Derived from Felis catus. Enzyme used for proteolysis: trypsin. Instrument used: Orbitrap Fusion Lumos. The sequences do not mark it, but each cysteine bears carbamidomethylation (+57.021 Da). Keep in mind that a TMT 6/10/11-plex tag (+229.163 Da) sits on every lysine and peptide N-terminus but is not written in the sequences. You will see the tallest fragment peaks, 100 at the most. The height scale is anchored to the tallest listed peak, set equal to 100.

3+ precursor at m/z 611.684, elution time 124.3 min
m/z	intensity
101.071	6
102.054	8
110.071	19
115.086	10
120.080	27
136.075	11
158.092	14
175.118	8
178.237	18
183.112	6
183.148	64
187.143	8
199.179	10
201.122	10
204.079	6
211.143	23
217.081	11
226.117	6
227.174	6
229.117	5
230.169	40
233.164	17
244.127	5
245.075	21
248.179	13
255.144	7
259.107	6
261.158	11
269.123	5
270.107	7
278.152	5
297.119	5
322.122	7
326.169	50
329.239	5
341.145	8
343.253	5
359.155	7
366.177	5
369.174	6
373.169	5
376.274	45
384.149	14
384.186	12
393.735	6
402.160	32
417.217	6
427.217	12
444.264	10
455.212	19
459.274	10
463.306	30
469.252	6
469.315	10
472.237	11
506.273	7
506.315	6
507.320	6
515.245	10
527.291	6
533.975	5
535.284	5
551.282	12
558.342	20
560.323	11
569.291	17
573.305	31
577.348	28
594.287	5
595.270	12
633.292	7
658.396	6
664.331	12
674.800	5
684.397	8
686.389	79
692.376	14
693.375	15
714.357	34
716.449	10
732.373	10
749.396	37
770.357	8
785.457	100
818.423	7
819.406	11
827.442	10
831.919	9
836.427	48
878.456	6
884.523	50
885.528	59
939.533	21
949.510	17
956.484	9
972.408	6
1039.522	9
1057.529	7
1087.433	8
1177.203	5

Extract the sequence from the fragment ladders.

Precursor: m/z 611.684; charge: 3+; neutral mass: 1832.030 Da.

Beginning at water plus a proton (19.018), read the y ions from the C-terminus:
y1 376.274: +357.256 = K(+229.16)
y2 463.306: +87.032 = S
y3 577.348: +114.042 = N
y4 692.376: +115.028 = D
y5 749.396: +57.020 = G
y6 836.427: +87.031 = S
y7 949.510: +113.083 = L/I
Mass difference, last y ion to MH+: 883.53 = an unread stretch

The b series is read from the N-terminus and starts from a proton (1.007):
b1 329.239: +328.232 = V with the terminal +229.16
b2 444.264: +115.025 = D
b3 573.305: +129.041 = E
b4 686.389: +113.084 = L/I
b5 785.457: +99.068 = V
b6 884.523: +99.066 = V

The matched sequence, VDEIVVLSGDNSK, has a theoretical mass of 1832.030 Da. The masses do not tell L from I, so that choice is not read from the ladders.

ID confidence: 0.99
Peak assignments:
ion	m/z
immonium E	102.054
tag ion	230.169
b1	329.239
int(LSGD)	373.169
y1	376.274
b2	444.264
y2	463.306
y3-NH3	560.323
b3	573.305
y3	577.348
a4	658.396
b4	686.389
y4	692.376
y5-NH3	732.373
y5	749.396
b5	785.457
y6-H2O	818.423
y6-NH3	819.406
y6	836.427
b6	884.523
y7	949.510